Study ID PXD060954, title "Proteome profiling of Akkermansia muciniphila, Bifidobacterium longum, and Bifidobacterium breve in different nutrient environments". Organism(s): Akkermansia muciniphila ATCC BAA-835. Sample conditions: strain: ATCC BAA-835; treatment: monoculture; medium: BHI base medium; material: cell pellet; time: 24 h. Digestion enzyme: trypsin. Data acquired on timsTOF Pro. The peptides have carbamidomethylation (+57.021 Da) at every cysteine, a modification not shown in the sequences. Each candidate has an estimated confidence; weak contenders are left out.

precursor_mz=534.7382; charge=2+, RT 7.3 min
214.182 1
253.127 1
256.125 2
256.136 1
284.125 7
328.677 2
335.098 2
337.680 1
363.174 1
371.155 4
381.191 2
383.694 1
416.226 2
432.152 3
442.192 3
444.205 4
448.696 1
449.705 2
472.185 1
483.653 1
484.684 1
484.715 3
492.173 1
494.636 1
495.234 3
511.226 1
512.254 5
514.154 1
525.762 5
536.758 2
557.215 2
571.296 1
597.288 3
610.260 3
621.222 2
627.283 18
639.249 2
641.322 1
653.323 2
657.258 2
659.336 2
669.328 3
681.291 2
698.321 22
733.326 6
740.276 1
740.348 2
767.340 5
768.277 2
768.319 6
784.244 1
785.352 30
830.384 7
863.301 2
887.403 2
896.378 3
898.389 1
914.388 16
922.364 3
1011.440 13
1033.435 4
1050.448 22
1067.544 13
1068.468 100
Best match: GPESADNNHK (prob. 0.99)
Molecular formula: C42H65N15O18 | Monoisotopic mass: 1067.4632 Da | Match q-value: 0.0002 | Taxon: Akkermansia muciniphila | Termini: one end was not made by the enzyme | Order not shown by the fragments: N7-H9
Fragment ions:
p 1068.468
y7 785.352
y6 698.321
y5 627.283
y8 914.388
y9 1011.440
b3 284.125
y7-NH3 768.319
y4 512.254
y7-H2O 767.340
b4 371.155
y5-NH3 610.260
b5 442.192
y8-H2O 896.378
b9 922.364
y4-NH3 495.234
b8-NH3 768.277
b6 557.215
y6-NH3 681.291
a3 256.125
y3-NH3 381.191
y8-H2O 2+ 448.696